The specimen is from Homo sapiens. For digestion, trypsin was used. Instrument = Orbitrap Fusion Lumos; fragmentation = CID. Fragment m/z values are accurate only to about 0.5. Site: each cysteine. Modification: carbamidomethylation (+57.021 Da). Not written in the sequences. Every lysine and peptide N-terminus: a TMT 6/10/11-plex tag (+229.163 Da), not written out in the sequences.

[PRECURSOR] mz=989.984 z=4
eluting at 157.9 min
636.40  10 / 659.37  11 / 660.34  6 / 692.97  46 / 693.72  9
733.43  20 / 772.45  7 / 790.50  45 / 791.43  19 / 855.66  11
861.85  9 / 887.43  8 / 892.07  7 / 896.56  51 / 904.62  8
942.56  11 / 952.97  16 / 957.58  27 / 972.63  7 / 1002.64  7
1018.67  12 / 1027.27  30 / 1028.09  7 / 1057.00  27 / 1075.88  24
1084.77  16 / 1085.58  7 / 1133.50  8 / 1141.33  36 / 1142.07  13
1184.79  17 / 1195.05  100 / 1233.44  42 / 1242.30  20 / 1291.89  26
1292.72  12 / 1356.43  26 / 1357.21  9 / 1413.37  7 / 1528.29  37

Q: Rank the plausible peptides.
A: EPWDGRDGELPVEDDIDLSDVELDDLGKDEL
Chance of being right: 0.99
Alternative assignments: -

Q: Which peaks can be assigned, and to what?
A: 733.43 = y4, 790.50 = y5, 1018.67 = y7, 1133.50 = y8, 952.97 = y15^2+, 636.40 = b9^2+, 692.97 = b10^2+, 855.66 = b13^2+, 1027.27 = b16^2+, 1084.77 = b17^2+, 1141.33 = b18^2+, 1184.79 = b19^2+, 1242.30 = b20^2+, 1291.89 = b21^2+, 1356.43 = b22^2+, 1195.05 = b28^3+, 772.45 = y5-18, 942.56 = a6, 791.43 = y5 isotope

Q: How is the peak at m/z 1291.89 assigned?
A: That peak, m/z 1291.89, is b21^2+: the first 21 residues (EPWDGRDGELPVEDDIDLSDV), charge 2+.

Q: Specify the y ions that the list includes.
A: y4, y5, y7, y8 and y15.

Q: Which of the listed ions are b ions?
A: b9, b10, b13, b16, b17, b18, b19, b20, b21, b22 and b28.

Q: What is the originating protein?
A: Protein disulfide-isomerase A6 (PDIA6, Q15084), residues 410 to 440.